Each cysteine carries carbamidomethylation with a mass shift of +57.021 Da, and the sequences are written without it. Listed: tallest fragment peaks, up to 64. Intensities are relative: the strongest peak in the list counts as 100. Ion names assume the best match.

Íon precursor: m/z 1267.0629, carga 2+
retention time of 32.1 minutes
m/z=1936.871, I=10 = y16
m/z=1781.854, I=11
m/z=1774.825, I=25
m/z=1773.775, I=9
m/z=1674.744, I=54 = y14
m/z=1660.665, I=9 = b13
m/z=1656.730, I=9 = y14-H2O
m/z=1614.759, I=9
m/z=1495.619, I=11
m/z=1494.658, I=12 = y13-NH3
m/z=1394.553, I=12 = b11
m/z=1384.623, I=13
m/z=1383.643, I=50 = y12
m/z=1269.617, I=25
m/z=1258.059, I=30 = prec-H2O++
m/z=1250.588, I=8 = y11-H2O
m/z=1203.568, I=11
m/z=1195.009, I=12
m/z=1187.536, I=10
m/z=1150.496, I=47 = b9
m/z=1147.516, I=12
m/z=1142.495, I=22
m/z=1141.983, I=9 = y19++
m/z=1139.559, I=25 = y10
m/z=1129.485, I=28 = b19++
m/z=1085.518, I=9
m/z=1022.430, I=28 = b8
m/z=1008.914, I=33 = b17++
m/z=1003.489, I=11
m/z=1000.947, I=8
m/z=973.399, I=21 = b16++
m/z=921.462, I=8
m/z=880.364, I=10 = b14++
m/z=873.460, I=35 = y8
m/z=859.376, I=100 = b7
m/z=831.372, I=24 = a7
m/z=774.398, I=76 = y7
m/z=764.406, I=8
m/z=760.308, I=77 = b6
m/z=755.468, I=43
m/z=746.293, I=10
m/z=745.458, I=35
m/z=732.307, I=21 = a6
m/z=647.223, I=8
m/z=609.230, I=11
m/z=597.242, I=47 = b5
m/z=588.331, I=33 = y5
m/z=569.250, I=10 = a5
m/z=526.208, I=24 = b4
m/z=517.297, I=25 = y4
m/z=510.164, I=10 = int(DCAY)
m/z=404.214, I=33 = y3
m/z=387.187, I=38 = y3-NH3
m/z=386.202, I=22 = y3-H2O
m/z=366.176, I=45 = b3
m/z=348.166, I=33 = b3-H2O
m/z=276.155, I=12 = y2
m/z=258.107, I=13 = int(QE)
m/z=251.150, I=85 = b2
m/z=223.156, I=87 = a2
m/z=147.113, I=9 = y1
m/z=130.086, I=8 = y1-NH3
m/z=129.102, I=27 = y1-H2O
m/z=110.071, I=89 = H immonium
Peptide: HIDCAYVYQN[Deamidated]EHEVGEAIQEK, confident
Modifications: deamidation on N10
Formula: C109H161N29O39S
Theoretical neutral mass: 2532.1227 Da
Share of listed intensity explained: 81%
Bonds covered: 16 of 20
Protein match: Aldo-keto reductase family 1 member B10 (AKR1B10, O60218)
Location: 42-62

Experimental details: This sample is of Homo sapiens origin. Recorded for this sample: run type: fraction series; strain: HCCLM3; material: cells; health: hepatocellular carcinoma; method: Q Exactive, data-dependent LC-MS/MS. Fragmentation was done with HCD.